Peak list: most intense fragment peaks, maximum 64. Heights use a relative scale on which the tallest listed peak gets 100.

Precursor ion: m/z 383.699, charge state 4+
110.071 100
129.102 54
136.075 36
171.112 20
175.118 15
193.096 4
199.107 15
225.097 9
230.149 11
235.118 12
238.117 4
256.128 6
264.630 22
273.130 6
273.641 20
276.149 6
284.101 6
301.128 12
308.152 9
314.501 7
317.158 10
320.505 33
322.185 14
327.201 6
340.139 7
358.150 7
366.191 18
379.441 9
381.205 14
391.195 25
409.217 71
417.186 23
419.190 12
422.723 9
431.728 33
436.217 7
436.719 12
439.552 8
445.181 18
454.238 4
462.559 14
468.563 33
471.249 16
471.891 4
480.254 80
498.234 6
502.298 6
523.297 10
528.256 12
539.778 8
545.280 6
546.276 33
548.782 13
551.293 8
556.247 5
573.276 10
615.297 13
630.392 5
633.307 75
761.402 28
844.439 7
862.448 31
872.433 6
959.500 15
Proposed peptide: KSGYHPTKSHSFR
Chance of being right: 99%
Modifications: none
Molecular formula: C68H102N22O19
Calculated mass: 1530.7692 Da
Intensity explained: 78%
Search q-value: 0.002
Species: Homo sapiens
Neutral mass: 1530.767 Da
Identified fragments:
110.071 100 imm H
129.102 54 unknown
136.075 36 imm Y
171.112 20 unknown
175.118 15 y1
193.096 4 unknown
199.107 15 b2-NH3
225.097 9 int SH
230.149 11 int TK
235.118 12 int HP
238.117 4 unknown
256.128 6 b3-NH3
264.630 22 unknown
273.130 6 int YH-CO
273.641 20 y4²⁺
276.149 6 unknown
284.101 6 unknown
301.128 12 int YH
308.152 9 y5-H2O²⁺
314.501 7 unknown
317.158 10 y5²⁺
320.505 33 y8³⁺
322.185 14 y2
327.201 6 int PTK
340.139 7 unknown
358.150 7 int GYH
366.191 18 y9³⁺
379.441 9 prec-NH3⁴⁺
381.205 14 y6²⁺
391.195 25 unknown
409.217 71 y3
417.186 23 unknown
419.190 12 b4-NH3
422.723 9 y7-H2O²⁺
431.728 33 y7²⁺
436.217 7 b4
436.719 12 unknown
439.552 8 y11³⁺
445.181 18 int SGYH
454.238 4 int TKSH
462.559 14 unknown
468.563 33 y12³⁺
471.249 16 y8-H2O²⁺
471.891 4 unknown
480.254 80 y8²⁺
498.234 6 unknown
502.298 6 unknown
523.297 10 unknown
528.256 12 unknown
539.778 8 y9-H2O²⁺
545.280 6 a5
546.276 33 y4
548.782 13 y9²⁺
551.293 8 int PTKSH
556.247 5 b5-NH3
573.276 10 b5
615.297 13 y5-H2O
630.392 5 unknown
633.307 75 y5
761.402 28 y6
844.439 7 y7-H2O
862.448 31 y7
872.433 6 unknown
959.500 15 y8

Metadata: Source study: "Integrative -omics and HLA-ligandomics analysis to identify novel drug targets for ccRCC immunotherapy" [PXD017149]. Source organism: Homo sapiens. These are peptides measured without any protease digest. Acquisition: HCD on LTQ Orbitrap.